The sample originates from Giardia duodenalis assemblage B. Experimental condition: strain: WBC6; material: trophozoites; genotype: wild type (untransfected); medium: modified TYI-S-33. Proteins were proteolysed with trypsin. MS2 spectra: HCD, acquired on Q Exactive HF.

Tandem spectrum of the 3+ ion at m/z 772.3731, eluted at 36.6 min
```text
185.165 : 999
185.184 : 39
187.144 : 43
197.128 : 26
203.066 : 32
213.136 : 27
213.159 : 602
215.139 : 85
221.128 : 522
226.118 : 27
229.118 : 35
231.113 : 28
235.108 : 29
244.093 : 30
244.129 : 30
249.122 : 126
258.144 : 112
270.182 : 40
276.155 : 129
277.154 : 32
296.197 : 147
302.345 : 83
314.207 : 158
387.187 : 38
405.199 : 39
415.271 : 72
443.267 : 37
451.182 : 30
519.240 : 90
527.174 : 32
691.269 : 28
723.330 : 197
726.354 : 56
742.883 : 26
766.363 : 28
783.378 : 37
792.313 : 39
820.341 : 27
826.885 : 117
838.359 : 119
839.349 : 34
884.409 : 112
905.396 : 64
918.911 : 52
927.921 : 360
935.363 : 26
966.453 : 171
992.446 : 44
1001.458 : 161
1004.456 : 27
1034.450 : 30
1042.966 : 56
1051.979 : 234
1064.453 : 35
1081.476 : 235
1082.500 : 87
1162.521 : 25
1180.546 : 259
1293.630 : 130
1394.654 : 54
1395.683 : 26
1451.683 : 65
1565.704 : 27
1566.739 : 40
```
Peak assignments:
276.155 → y2
405.199 → y3
519.240 → y4
723.330 → y6
838.359 → y7
966.453 → y8
1081.476 → y9
1180.546 → y10
1293.630 → y11
726.354 → y13^2
783.378 → y14^2
826.885 → y15^2
884.409 → y16^2
927.921 → y17^2
1001.458 → y18^2
1051.979 → y19^2
213.159 → b2
314.207 → b3
258.144 → y2-H2O
387.187 → y3-H2O
820.341 → y7-H2O
1064.453 → y9-NH3
918.911 → y17-H2O^2
992.446 → y18-H2O^2
1042.966 → y19-H2O^2
296.197 → b3-H2O
443.267 → b4-H2O
185.165 → a2
766.363 → prec-H2O^3
187.144 → internal LT-CO
197.128 → internal LT-H2O
203.066 → internal SD
215.139 → internal LT
221.128 → internal TF-CO
231.113 → internal TF-H2O
235.108 → internal FS
244.093 → internal NE
244.129 → internal DK
249.122 → internal TF
451.182 → internal TFSD
Possible identities:
#1 VLTFSDSNGTIVDKDGFNEEK [secure]
Molecular formula: C100H155N25O38
Calculated monoisotopic mass: 2314.0965 Da
Backbone bonds with an ion: 16 of 20
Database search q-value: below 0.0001
Neutral mass: 2314.097 Da